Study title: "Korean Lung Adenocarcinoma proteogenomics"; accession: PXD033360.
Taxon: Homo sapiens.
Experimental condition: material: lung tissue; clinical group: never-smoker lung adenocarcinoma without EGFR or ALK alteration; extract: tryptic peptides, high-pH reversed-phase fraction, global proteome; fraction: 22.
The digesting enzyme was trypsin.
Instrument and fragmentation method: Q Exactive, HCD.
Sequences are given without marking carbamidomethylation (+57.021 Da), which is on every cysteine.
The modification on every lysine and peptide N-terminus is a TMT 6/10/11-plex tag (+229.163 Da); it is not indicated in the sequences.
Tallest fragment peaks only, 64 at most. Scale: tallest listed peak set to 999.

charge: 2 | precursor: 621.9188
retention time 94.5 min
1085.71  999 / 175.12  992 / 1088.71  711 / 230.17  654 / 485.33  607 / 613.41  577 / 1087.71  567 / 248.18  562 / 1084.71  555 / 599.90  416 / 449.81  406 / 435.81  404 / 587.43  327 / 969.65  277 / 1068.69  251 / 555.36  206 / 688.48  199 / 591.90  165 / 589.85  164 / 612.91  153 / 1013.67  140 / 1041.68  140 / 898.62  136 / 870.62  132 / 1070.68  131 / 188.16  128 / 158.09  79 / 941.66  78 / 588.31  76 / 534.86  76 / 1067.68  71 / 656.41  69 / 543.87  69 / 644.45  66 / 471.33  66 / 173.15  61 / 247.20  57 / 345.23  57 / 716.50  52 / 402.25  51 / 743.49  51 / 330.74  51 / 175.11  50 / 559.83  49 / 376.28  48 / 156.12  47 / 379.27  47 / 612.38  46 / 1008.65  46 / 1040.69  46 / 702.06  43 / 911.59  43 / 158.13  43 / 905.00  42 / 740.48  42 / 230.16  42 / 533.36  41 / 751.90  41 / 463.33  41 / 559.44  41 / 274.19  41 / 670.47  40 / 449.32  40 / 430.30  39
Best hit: KTPIAVR
Match confidence: 0.90
Modified residues: only the fixed ones | Precursor mass error: +0.4 ppm | Share of listed intensity explained: 43% | Cleavages seen: 5 of 6 | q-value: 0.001 | Residues the ladder does not order: P3-I4
Fragment matches: y1 = 175.12, y2 = 274.19, y3 = 345.23, y5 = 555.36, y6 = 656.41, b1 = 587.43, b2 = 688.48, b4 = 898.62, b4(2+) = 449.81, b5 = 969.65, b5(2+) = 485.33, b6(2+) = 534.86, y1-NH3 = 158.09, b2-H2O = 670.47, a1 = 559.44, a4 = 870.62, a5 = 941.66, parent-H2O(2+) = 612.91, parent-NH3(2+) = 613.41, whole tag = 230.17